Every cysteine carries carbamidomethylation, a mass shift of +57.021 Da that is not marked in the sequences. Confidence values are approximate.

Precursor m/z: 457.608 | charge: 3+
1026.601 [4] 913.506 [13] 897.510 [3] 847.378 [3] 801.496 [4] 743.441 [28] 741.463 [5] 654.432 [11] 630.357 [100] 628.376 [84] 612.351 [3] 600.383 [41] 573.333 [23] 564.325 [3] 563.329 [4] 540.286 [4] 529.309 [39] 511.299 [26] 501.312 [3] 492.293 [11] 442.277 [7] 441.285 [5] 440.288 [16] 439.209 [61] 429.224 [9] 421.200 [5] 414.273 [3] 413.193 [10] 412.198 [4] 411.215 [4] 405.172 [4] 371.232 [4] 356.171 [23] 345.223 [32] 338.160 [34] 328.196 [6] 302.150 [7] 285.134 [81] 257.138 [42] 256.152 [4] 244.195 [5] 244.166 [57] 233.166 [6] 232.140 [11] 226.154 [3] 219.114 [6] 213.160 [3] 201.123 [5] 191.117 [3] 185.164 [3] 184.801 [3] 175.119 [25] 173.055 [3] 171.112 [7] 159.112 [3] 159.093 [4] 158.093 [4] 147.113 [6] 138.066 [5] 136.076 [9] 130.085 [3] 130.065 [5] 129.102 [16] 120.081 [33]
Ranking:
- RATLSVLGDILGR | firm
Theoretical neutral mass: 1369.8041 Da
Share of listed intensity explained: 49%
Cleavages seen: 9 of 12
Precursor neutral mass: 1369.802 Da
Residues whose order the peaks leave open: R1-L4
Interpreted peaks: 158.093 [y1-NH3], 171.112 [internal-LG], 173.055 [internal-GD], 175.119 [y1], 185.164 [internal-VL-CO], 201.123 [internal-LS], 213.160 [internal-VL], 232.140 [y2], 256.152 [b5-H2O++], 328.196 [y3-NH3], 345.223 [y3], 371.232 [b7++], 441.285 [y4-NH3], 442.277 [b4], 501.312 [a5], 511.299 [b5-H2O], 529.309 [b5], 563.329 [y11-H2O++], 573.333 [y5], 600.383 [a6], 612.351 [y6-H2O], 628.376 [b6], 630.357 [y6], 741.463 [b7], 743.441 [y7], 913.506 [b9], 1026.601 [b10]

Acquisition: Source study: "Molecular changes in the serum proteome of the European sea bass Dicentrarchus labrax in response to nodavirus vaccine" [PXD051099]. The sample analysed here came from Dicentrarchus labrax. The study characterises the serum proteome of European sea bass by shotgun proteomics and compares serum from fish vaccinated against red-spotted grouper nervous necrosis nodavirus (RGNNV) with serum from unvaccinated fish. Conditions of this sample: material: blood serum. Proteolytic enzyme: trypsin. Tandem mass spectra were obtained on Orbitrap Exploris 480.